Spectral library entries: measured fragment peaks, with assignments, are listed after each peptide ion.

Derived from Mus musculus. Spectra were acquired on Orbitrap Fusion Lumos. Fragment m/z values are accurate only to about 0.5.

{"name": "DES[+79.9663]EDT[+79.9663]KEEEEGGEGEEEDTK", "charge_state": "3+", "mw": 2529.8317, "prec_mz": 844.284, "data": [[129.1,16.1,"y1-H2O"],[130.1,16.8,"y1-NH3"],[136.0,62.1],[147.1,10.2,"y1"],[152.0,88.5],[153.0,11.8],[171.2,7.3],[187.1,9.6],[199.1,9.9],[217.1,11.5,"a2"],[226.2,7.9],[227.1,8.7,"b2-H2O"],[245.0,7.6,"b2"],[248.1,23.3,"y2"],[250.2,18.7],[259.1,7.6],[272.0,7.7],[298.2,7.5],[309.1,11.0],[314.2,10.3,"b3-H3PO4"],[323.0,13.6],[327.1,6.6],[330.2,9.1],[348.1,31.1],[351.1,13.3],[363.3,10.2,"y3"],[397.3,6.5],[417.1,7.5],[420.0,14.5],[428.1,9.9],[442.1,9.4],[470.6,7.7],[492.2,7.8,"y4"],[497.2,100.0,"y9++"],[498.1,12.8],[515.2,6.8],[524.1,7.2],[563.6,11.1],[577.1,10.0],[593.3,9.4],[595.0,7.4],[603.2,10.1,"y5-H2O or b9-H2O++"],[621.4,10.5,"y5"],[622.2,8.6],[652.4,7.3],[673.3,10.0],[692.4,6.7,"b11-H3PO4++"],[693.3,8.5],[710.1,7.8],[711.1,7.4],[721.3,7.5],[728.2,6.9],[729.6,7.8],[746.3,10.1],[776.3,9.5],[783.4,7.4],[807.3,28.2,"y7"],[808.4,15.8,"y7 13C"],[826.3,8.1],[827.3,11.1],[936.6,6.5,"y8"],[993.4,7.4,"y9"],[1050.5,12.7,"y10"],[1089.5,12.5]]}
Est. probability: 0.99

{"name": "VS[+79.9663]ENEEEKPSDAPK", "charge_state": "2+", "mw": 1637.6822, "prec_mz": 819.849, "data": [[129.1,37.0,"y1-H2O"],[130.1,12.1],[136.1,47.4],[147.0,16.3,"y1"],[152.0,17.1],[169.1,12.9,"b2-H3PO4"],[199.2,14.3],[226.1,32.1,"y2-H2O"],[227.1,25.1],[240.2,15.1],[244.2,82.8,"y2"],[245.2,12.0],[258.0,12.5],[267.2,12.0,"b2"],[270.1,12.6],[298.1,13.0,"b3-H3PO4 or y3-NH3"],[306.1,11.6],[315.2,45.8,"y3"],[330.1,12.9],[341.2,31.8],[371.2,17.4],[373.2,12.9],[389.2,11.4],[428.4,12.6],[429.2,18.7],[430.2,22.9,"y4"],[431.2,27.7],[442.2,12.4],[452.2,13.6],[453.3,15.0],[470.2,24.6],[472.3,12.5],[482.8,12.4],[499.3,16.1],[515.2,11.8],[516.2,16.3],[526.2,11.4],[541.2,13.4,"b5-H3PO4"],[542.4,13.4],[543.1,11.6],[556.2,11.4],[559.5,12.9],[583.5,11.4],[596.2,12.8],[614.3,100.0,"y6"],[615.4,23.3,"y6 13C"],[622.4,11.5],[623.4,15.1],[653.3,13.1],[668.4,13.1],[686.4,14.3],[703.4,16.2],[721.4,27.7],[735.3,28.7],[739.3,13.3],[740.2,12.1],[742.5,23.9,"y7"],[771.0,17.3,"precursor-H3PO4++"],[801.4,12.0],[802.3,14.7],[871.5,23.2,"y8"],[1000.5,17.6,"y9"],[1001.5,20.1],[1129.6,13.1,"y10"]]}
Est. probability: 0.99